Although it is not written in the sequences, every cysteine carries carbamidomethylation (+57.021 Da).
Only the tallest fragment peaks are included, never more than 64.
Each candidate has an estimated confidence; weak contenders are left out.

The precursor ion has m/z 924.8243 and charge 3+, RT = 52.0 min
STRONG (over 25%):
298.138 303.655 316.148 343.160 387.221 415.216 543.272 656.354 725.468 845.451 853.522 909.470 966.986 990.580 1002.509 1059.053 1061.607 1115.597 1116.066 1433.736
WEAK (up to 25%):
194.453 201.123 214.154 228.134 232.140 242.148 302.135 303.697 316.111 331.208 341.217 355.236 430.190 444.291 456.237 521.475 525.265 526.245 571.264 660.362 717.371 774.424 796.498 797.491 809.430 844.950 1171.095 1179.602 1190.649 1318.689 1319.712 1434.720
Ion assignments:
- 232.14: y2
- 331.21: y3
- 444.29: y4
- 725.47: y7
- 796.50: y8
- 853.52: y9
- 990.58: y10
- 1061.61: y11
- 1190.65: y12
- 966.99: y19²⁺
- 1002.51: y20²⁺
- 1059.05: y21²⁺
- 1115.60: y22²⁺
- 201.12: b2
- 316.15: b3
- 415.22: b4
- 543.27: b5
- 656.35: b6
- 298.14: b3-H2O
- 525.27: b5-H2O
- 526.25: b5-NH3
- 387.22: a4
- 214.15: int QI-CO
- 228.13: int VQ
- 242.15: int QI
- 302.14: int SDV
- 316.11: int ADE
- 341.22: int VQI
- 343.16: int DVQ
- 430.19: int SDVQ
Shortlist:
1) LSDVQILADEAALDKEAHGAPIAIVGR: very likely, 90%
Modified residues: none; Monoisotopic mass: 2771.4818 Da; Precursor mass error: -11.1 ppm; Bonds covered: 16 of 26; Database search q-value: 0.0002; Neutral mass: 2771.451 Da; Order not shown by the fragments: L1-S2, D9-K15, P21-A23, G26-R27

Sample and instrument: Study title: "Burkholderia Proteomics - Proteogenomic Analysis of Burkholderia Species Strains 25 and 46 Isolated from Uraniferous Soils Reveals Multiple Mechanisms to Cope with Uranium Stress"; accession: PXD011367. The sample material stems from Burkholderia sp. H5.7(2011). Conditions of this sample: strain: SRS-46; genome: SAMN08567954; material: cells; treatment: untreated (no uranium); dose: 0 µM uranium; time: 1 day; medium: 4 M medium with 0.04% yeast extract. Peptides were produced with trypsin as the protease. Mass spectrometer: Q Exactive.